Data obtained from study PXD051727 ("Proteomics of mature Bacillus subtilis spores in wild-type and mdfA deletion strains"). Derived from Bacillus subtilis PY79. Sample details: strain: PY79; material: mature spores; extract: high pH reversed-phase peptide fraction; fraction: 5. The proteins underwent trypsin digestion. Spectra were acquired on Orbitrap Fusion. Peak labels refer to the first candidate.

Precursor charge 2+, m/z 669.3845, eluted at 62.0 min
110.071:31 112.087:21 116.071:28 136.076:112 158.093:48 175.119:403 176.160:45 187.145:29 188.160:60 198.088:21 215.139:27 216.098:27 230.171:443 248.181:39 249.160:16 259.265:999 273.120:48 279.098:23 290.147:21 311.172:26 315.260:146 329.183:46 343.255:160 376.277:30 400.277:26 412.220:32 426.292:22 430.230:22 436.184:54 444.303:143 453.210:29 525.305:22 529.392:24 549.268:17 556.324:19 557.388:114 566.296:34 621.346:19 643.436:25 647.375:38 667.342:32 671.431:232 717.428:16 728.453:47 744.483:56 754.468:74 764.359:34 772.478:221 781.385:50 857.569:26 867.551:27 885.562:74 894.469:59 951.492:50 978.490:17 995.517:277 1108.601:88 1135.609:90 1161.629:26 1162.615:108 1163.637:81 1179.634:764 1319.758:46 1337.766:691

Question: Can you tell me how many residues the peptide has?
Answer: 9 residues.

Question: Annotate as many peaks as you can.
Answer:
- 175.12: y1 +R
- 290.15: y2 +D
- 453.21: y3 +Y
- 566.30: y4 +L
- 667.34: y5 +T
- 781.39: y6 +N
- 894.47: y7 +L
- 995.52: y8 +T
- 343.26: b1 +(+229.16)-I
- 444.30: b2 +T
- 557.39: b3 +L
- 671.43: b4 +N
- 772.48: b5 +T
- 885.56: b6 +L
- 158.09: y1-NH3
- 273.12: y2-NH3
- 436.18: y3-NH3
- 549.27: y4-NH3
- 764.36: y6-NH3
- 978.49: y8-NH3
- 426.29: b2-H2O
- 754.47: b5-H2O
- 867.55: b6-H2O
- 315.26: a1
- 529.39: a3
- 643.44: a4
- 744.48: a5
- 857.57: a6
- 1337.77: precursor
- 311.17: internal TLN-H2O
- 329.18: internal TLN
- 430.23: internal TLNT
- 112.09: immonium R-NH3
- 136.08: immonium Y
- 230.17: whole tag

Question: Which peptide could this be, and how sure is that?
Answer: (+229.16)-ITLNTLYDR, firm

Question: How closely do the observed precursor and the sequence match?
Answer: From the calculated m/z, 669.3850, an error of -0.7 ppm follows.

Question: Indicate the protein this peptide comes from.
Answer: Aryl-phospho-beta-D-glucosidase BglH (bglH, P40740), residues 351 to 359.